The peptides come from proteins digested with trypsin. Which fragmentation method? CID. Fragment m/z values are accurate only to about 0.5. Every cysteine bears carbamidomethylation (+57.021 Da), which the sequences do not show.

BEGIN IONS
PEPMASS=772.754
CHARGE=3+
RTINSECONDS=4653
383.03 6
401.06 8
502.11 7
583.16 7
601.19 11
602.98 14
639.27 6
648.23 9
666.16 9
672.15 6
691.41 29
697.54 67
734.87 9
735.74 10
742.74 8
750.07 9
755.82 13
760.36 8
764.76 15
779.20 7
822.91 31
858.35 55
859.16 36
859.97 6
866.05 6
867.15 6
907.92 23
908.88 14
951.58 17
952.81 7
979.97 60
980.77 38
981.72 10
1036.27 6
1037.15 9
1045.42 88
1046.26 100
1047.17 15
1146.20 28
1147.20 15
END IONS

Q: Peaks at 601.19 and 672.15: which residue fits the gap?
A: The difference is 70.96, which corresponds to alanine (A), residue mass 71.04.

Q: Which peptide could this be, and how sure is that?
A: ILMGSVASYVMSNAHVPVTIVK, probability 99%

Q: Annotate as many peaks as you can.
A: 502.11 b5, 601.19 b6, 672.15 b7, 697.54 y20³⁺, 822.91 y15²⁺, 858.35 y16²⁺, 907.92 y17²⁺, 951.58 y18²⁺, 979.97 y19²⁺ or b19²⁺, 1036.27 b20²⁺, 1045.42 y20²⁺

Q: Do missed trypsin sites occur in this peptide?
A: No.